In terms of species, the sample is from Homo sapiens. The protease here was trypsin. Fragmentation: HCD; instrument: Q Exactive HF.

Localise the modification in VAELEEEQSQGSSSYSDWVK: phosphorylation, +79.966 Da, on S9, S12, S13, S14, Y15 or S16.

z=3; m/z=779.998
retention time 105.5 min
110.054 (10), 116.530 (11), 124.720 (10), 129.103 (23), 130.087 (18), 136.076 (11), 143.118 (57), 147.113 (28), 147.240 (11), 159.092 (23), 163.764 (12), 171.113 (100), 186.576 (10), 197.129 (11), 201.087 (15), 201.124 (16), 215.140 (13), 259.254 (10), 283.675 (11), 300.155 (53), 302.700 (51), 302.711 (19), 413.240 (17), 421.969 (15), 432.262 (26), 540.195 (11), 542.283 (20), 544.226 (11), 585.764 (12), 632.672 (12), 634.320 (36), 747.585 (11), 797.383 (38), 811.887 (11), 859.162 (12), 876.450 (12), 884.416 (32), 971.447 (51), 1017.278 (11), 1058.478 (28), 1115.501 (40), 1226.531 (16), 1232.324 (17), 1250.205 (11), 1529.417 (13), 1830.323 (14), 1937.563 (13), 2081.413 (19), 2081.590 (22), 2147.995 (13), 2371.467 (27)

With the modification at S9, the peptide reads VAELEEEQS[Phospho]QGSSSYSDWVK. With the modification on S9 there is a fit to y9+ at 1058.478 and y10+ at 1115.501; with it on S12 there is not. S9, not S13, is consistent with y8+ at 971.447, y9+ at 1058.478 and y10+ at 1115.501. y7+ at 884.416, y8+ at 971.447 and y10+ at 1115.501 can be matched with the modification on S9, but not with it on S14.

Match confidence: 99%
What each peak is: 129.103 [y1-H2O+] | 130.087 [y1-NH3+] | 136.076 [Imm-Y] | 143.118 [a2+] | 147.113 [y1+] | 159.092 [Imm-W] | 171.113 [b2+] | 201.087 [int(AE)] | 300.155 [b3+] | 413.240 [b4+] | 432.262 [y3+] | 542.283 [b5+] | 634.320 [y5+] | 797.383 [y6+] | 884.416 [y7+] | 971.447 [y8+] | 1058.478 [y9+] | 1115.501 [y10+] | 1226.531 [y11-NH3+]